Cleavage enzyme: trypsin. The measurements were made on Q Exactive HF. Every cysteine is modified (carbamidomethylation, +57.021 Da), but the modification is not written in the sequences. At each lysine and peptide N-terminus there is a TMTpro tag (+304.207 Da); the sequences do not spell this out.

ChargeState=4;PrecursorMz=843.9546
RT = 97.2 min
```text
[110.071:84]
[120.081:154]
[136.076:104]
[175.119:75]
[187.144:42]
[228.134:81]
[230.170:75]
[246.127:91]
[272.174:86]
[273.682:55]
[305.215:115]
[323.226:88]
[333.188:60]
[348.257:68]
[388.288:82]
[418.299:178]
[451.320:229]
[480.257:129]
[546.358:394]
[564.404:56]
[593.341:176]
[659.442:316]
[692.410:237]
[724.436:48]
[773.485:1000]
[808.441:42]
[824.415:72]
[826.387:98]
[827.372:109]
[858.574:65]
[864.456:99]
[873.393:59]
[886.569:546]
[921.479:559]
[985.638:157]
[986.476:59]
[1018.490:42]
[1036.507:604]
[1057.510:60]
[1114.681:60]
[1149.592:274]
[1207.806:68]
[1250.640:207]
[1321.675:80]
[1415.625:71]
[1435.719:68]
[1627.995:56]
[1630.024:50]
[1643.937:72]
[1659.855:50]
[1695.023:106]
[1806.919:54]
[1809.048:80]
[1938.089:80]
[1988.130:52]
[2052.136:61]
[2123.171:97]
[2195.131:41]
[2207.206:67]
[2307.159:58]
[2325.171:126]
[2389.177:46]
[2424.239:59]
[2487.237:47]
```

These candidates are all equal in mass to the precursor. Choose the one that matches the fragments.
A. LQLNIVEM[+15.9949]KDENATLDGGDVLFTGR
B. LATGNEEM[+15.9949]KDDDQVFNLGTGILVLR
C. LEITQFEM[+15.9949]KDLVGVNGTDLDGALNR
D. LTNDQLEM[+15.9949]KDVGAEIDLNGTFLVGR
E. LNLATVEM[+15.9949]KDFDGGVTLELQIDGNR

The answer is LQLNIVEM[+15.9949]KDENATLDGGDVLFTGR, option A.

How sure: 0.99
Labelled peaks: F immonium = 120.08, y1+ = 175.12, internal LN = 228.13, intact tag = 305.22, y3+ = 333.19, b1+ = 418.30, y4+ = 480.26, b2+ = 546.36, y5+ = 593.34, b3+ = 659.44, y6+ = 692.41, b4+ = 773.49, internal EM[+15.9949]KD = 824.42, a5+ = 858.57, y8+ = 864.46, b5+ = 886.57, y9+ = 921.48, b6+ = 985.64, y10-H2O+ = 1018.49, y10+ = 1036.51, b7+ = 1114.68, y11+ = 1149.59, y12+ = 1250.64, y13+ = 1321.68, y14+ = 1435.72, b9-CH4SO+ = 1630.02, b10+ = 1809.05, b11+ = 1938.09, b12-CH4SO+ = 1988.13, b12+ = 2052.14, b13+ = 2123.17, y18-CH4SO+ = 2195.13, b14-NH3+ = 2207.21, y20+ = 2487.24